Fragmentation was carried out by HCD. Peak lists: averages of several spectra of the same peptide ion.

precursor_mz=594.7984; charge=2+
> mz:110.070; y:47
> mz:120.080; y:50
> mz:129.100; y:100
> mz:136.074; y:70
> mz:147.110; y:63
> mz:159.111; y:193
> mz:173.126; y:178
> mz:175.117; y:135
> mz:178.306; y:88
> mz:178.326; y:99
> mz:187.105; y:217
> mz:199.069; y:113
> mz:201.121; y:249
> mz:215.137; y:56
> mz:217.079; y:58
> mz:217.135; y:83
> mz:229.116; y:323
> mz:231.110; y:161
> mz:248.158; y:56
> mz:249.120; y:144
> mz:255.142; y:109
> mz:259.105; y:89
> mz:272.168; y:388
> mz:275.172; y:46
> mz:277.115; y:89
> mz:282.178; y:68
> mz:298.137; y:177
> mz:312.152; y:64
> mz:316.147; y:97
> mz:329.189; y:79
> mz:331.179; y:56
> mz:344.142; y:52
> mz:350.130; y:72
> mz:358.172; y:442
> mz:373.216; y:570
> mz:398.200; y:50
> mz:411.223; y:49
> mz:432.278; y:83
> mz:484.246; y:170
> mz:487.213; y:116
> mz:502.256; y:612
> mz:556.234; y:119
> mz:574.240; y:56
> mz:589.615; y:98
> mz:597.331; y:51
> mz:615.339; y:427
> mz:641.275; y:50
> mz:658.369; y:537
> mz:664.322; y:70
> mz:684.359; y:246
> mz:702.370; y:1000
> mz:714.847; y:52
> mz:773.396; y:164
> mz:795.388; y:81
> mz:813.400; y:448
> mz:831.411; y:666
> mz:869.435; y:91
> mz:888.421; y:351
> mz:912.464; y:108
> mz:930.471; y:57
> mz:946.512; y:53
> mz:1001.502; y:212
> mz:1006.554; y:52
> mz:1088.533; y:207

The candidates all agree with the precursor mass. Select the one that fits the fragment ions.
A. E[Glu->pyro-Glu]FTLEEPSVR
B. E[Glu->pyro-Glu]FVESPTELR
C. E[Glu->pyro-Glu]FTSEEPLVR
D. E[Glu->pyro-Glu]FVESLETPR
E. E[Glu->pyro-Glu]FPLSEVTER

D, that is, E[Glu->pyro-Glu]FVESLETPR. Series b and y, matched ions: 3 for A, 9 for B, 3 for C, 12 for D and 3 for E.

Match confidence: very strong
Fragment matches: immonium F (120.080), internal-SL-CO (173.126), y1 (175.117), internal-ES-H2O (199.069), internal-SL (201.121), internal-ES (217.079), internal-VE (229.116), a2 (231.110), y2-NH3 (255.142), b2 (259.105), y2 (272.168), internal-VES-H2O (298.137), internal-VES (316.147), b3 (358.172), y3 (373.216), y4-H2O (484.246), b4 (487.213), y4 (502.256), b5-H2O (556.234), b5 (574.240), y5-H2O (597.331), y5 (615.339), y6-H2O (684.359), y6 (702.370), y7-H2O (813.400), y7 (831.411), y8-H2O (912.464), y8 (930.471)